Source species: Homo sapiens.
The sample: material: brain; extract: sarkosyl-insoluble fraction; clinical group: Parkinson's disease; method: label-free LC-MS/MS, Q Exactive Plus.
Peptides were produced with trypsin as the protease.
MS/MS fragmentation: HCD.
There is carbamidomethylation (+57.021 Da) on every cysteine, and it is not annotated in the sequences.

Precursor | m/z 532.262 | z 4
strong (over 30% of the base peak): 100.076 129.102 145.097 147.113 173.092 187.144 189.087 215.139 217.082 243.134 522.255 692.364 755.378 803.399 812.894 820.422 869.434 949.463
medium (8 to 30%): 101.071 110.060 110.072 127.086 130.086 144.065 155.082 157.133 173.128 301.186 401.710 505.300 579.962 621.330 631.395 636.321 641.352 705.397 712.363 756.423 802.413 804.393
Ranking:
1. ATDTLDSTGRVTEEKPYDK - fairly confident, 90%
Mods: none; Calculated monoisotopic mass: 2125.0175 Da; Backbone bonds with an ion: 6 of 18; Species: Homo sapiens; Residues whose order the peaks leave open: A1-T2, D3-T4, S7-K15, P16-D18
Interpreted peaks:
  129.102 y1-H2O
  130.086 y1-NH3
  145.097 a2
  147.113 y1
  155.082 b2-H2O
  173.092 b2
  522.255 y4
  579.962 y15^3+
  755.378 y13^2+
  812.894 y14^2+
  869.434 y15^2+